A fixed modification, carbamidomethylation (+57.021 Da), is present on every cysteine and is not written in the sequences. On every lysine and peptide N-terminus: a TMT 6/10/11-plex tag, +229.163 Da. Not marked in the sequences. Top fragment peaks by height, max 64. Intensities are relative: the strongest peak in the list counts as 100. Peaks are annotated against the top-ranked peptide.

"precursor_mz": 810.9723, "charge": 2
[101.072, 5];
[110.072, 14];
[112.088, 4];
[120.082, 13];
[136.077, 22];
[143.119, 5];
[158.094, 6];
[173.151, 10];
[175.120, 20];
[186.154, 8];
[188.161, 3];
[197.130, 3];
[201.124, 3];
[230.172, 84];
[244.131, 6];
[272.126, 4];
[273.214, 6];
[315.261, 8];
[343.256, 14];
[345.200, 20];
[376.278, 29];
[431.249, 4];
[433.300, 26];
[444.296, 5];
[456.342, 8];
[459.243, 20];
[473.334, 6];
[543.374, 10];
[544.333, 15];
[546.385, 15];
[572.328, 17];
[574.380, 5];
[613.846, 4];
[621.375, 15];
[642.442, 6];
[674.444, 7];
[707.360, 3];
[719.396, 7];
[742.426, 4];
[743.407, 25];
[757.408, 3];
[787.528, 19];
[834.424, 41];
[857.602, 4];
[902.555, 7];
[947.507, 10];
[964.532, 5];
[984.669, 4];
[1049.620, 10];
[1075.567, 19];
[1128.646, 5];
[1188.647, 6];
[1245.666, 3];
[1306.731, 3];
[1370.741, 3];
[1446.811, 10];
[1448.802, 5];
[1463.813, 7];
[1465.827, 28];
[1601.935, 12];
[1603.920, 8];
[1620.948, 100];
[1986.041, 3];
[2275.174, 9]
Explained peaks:
| m/z | ion |
|---|---|
| 376.28 | y1 +K |
| 433.30 | y2 +G |
| 546.39 | y3 +I |
| 674.44 | y4 +Q |
| 787.53 | y5 +L |
| 902.56 | y6 +D |
| 1049.62 | y7 +F |
| 345.20 | b1 +D |
| 459.24 | b2 +N |
| 572.33 | b3 +I |
| 719.40 | b4 +F |
| 834.42 | b5 +D |
| 947.51 | b6 +L |
| 1075.57 | b7 +Q |
| 1188.65 | b8 +I |
| 1245.67 | b9 +G |
| 431.25 | a2 |
| 544.33 | a3 |
| 1620.95 | precursor |
| 101.07 | immonium Q |
| 120.08 | immonium F |
| 230.17 | whole tag |
Possible peptides:
1. DNIFDLQIGK	confident
Modified residues: only the fixed ones
Elemental formula: C68[13C]8H123N15[15N]2O21
Calculated mass: 1619.9289 Da
Precursor mass error: +0.7 ppm
Share of listed intensity explained: 59%
Backbone bonds with an ion: 9 of 9
Measured neutral mass: 1619.930 Da

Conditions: This sample is of Cupriavidus necator H16 origin. The study examines how Cupriavidus necator H16 responds to nitrogen limitation, which induces PHA bioplastic production. Cells were grown 48 h in minimal gluconate medium with full or limited ammonium. They were compared by expression proteomics and by TMT-labelled thermal proteome profiling of intact cells across a heat gradient. Sample conditions: strain: H16; material: cells. Protein digestion was performed with trypsin. Spectra were acquired on Q Exactive. Processing: isotope clusters collapsed and converted to charge 1; other peaks left as measured.